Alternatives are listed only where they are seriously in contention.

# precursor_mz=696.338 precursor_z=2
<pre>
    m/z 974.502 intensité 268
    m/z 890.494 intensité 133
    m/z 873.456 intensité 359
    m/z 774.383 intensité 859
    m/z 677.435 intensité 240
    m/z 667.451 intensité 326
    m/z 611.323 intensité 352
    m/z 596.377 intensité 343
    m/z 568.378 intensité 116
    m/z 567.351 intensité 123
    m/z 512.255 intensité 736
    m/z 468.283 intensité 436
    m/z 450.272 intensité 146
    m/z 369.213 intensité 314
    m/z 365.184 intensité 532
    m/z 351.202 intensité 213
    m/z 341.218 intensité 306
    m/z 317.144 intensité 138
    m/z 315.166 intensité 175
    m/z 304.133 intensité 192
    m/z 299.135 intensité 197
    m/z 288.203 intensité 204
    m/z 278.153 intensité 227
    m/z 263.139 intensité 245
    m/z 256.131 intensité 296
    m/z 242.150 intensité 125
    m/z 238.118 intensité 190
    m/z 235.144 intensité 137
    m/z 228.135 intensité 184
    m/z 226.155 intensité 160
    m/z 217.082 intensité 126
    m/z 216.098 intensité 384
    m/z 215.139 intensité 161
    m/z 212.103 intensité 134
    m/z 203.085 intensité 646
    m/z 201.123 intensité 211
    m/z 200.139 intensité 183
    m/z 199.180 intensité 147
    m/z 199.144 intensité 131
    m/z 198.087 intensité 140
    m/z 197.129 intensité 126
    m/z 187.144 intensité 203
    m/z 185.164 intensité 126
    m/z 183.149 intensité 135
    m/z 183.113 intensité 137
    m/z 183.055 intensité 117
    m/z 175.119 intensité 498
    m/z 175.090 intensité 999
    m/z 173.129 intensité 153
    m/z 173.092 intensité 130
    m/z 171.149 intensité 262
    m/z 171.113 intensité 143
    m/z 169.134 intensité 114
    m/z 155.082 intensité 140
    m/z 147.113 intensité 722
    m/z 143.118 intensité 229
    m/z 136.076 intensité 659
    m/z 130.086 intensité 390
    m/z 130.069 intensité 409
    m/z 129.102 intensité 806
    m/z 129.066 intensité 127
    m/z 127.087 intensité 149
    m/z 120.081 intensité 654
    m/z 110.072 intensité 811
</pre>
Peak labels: Imm-F = 120.081, y(1)-H2O = 129.102, y(1)-NH3 = 130.086, Imm-Y = 136.076, y(1) = 147.113, int(AT-H2O) = 155.082, int(AT) = 173.092, int(TV-CO) = 173.129, a(2) = 175.090, int(TV-H2O) = 183.113, int(TN-H2O) = 198.087, int(TV) = 201.123, b(2) = 203.085, int(TN) = 216.098, int(VY-CO) = 235.144, int(VY) = 263.139, y(2) = 278.153, int(TNT-H2O) = 299.135, b(3) = 304.133, int(NTV) = 315.166, int(TNT) = 317.144, y(3) = 365.184, y(4) = 512.255, y(5) = 611.323, y(6) = 774.383, y(7) = 873.456, y(8) = 974.502
Ranking:
1. MATNTVYVFSMK - 99%
Modifications: none
Calculated mass: 1390.6625 Da
Share of listed intensity explained: 56%
Bond coverage: 10 of 11
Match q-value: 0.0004
Order not fixed by the main ion series: M1-A2

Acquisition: The study covers Spodoptera frugiperda and Trichoplusia ni. Sample conditions: strain: Sf21; material: cells; extract: tryptic peptides, high pH reversed-phase prefractionated; method: MaxQuant Andromeda peak list, HCD FTMS. Cleavage enzyme: trypsin. Charge deconvolution was applied to those fragments whose charge was readable.